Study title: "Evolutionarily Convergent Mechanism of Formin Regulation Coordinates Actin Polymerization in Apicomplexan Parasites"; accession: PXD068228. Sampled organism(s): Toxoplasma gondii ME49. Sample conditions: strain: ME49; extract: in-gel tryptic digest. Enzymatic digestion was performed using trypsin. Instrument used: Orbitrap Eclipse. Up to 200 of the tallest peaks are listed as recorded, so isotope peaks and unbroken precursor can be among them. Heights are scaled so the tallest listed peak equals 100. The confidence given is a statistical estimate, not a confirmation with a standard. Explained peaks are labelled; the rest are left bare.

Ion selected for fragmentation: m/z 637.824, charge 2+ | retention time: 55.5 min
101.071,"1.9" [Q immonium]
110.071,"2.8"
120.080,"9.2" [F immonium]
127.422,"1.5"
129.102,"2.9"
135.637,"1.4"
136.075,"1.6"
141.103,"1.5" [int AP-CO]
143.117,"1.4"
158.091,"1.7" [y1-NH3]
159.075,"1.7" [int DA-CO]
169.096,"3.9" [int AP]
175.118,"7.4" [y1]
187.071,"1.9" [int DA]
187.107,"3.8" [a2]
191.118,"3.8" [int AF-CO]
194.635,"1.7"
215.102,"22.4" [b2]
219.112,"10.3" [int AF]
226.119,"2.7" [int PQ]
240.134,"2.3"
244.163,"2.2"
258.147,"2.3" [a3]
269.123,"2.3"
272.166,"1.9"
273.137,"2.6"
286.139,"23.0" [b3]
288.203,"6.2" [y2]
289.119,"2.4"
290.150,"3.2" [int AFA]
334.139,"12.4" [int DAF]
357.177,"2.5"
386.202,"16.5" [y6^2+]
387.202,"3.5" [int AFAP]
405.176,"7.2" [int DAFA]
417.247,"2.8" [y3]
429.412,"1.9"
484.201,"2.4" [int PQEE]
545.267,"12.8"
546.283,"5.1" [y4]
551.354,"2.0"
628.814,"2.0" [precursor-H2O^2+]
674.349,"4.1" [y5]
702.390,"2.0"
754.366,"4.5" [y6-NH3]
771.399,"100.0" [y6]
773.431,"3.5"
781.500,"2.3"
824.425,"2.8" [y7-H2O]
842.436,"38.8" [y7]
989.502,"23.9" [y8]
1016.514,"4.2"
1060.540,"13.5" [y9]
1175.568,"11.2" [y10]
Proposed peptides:
* VDAFAPQEELR - 0.99
Intensity explained: 86% | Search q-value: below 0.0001 | Taxon: Toxoplasma gondii | Observed mass: 1273.633 Da | Order not fixed by the main ion series: none